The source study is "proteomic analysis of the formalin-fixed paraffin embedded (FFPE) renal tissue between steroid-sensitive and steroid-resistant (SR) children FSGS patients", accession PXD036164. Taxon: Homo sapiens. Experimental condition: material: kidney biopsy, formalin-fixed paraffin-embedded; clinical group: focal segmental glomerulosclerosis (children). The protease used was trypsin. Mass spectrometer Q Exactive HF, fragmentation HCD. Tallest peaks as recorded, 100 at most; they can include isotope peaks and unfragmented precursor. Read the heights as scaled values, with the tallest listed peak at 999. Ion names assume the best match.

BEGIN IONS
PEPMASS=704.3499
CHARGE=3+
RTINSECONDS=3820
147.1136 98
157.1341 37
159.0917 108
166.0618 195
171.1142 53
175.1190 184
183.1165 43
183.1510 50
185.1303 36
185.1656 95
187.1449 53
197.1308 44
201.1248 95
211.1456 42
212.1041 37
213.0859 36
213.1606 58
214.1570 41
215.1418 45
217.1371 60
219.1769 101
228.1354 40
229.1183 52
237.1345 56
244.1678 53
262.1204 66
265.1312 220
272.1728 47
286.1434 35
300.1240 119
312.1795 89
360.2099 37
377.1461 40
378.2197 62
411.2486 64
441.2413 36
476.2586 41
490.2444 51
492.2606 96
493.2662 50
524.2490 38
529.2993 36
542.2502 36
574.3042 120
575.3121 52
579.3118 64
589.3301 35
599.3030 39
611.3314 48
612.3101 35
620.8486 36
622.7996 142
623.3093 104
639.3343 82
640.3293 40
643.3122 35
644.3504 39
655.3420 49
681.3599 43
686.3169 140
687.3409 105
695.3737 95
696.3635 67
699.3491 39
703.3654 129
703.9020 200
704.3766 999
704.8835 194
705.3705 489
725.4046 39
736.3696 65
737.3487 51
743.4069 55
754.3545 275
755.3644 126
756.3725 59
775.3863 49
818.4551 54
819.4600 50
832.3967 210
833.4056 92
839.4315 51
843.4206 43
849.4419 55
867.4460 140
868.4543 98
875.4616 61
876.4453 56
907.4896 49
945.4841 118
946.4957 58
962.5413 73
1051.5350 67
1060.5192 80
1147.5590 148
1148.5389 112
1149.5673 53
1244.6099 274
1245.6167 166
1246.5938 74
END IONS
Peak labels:
ion	m/z
y1	175.1190
y2	312.1795
y3	411.2486
y4	574.3042
y6	832.3967
y7	945.4841
y8	1060.5192
y9	1147.5590
y10	1244.6099
y10++	622.7996
b1	166.0618
b2	265.1312
b3	378.2197
b4	492.2606
b5	639.3343
b6	754.3545
b7	867.4460
b9	1051.5350
b11++	640.3293
y5-NH3	686.3169
b3-H2O	360.2099
b7-H2O	849.4419
b10-H2O	1148.5389
a2	237.1345
a5	611.3314
internal-LP-CO	183.1510
internal-VI-CO	185.1656
internal-DL-CO	201.1248
internal-LP	211.1456
internal-VI	213.1606
internal-IN	228.1354
internal-DL	229.1183
internal-NF	262.1204
internal-NFD	377.1461
internal-PSDIE	542.2502
b4 13C	493.2662
y4 13C	575.3121
b6 13C	755.3644
b6 13C2	756.3725
y6 13C	833.4056
b7 13C	868.4543
y7 13C	946.4957
y10 13C	1245.6167
Match: (+27.99)-HVINFDLPSDIEEYVHR, probability 85%
Molecular formula: C95H139N25O30; Precursor error: +7.5 ppm; Matched intensity: 47%; Measured neutral mass: 2110.028 Da